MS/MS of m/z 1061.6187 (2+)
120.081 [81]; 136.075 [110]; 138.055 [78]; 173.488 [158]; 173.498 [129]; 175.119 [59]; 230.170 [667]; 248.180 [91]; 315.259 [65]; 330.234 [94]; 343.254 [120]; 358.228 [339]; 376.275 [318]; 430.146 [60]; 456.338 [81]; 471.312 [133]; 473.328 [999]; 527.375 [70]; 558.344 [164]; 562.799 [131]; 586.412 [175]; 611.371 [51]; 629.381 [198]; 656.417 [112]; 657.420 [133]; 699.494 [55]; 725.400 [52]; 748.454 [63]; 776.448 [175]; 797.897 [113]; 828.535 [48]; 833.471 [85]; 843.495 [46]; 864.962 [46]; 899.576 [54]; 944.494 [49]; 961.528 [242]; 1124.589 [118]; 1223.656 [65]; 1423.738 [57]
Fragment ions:
m/z 473.328: y2
m/z 230.170: whole tag
m/z 358.228: b1
m/z 376.275: y1
m/z 961.528: b7
m/z 629.381: b4
m/z 586.412: y3
m/z 776.448: b5
m/z 558.344: b3
m/z 471.312: b2
m/z 1124.589: b8
m/z 136.075: imm(Y)
m/z 330.234: a1
m/z 833.471: b6
m/z 120.081: imm(F)
m/z 1223.656: b9
m/z 748.454: a5
m/z 1423.738: b11
m/z 699.494: y4
m/z 899.576: y6
m/z 611.371: b4-18
m/z 944.494: b7-17
m/z 828.535: y5
Putative peptide: (+229.16)-QLSAFGQYVAEILPK(+229.16)
P(correct): 0.99
PTMs: a TMT 6/10/11-plex tag on the N-terminus and a TMT 6/10/11-plex tag on K15
Chemical formula: C94[13C]8H162N20[15N]2O26
Precursor error: -0.5 ppm
Explained intensity: 74%
Bond coverage: 14 of 14
Measured neutral mass: 2121.223 Da

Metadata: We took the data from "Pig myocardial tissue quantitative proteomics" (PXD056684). The sample comes from Sus scrofa domesticus. Recorded for this sample: strain: Large White; material: myocardial tissue. The digestion used trypsin. Instrument used: Orbitrap Fusion. Fragmentation used: HCD.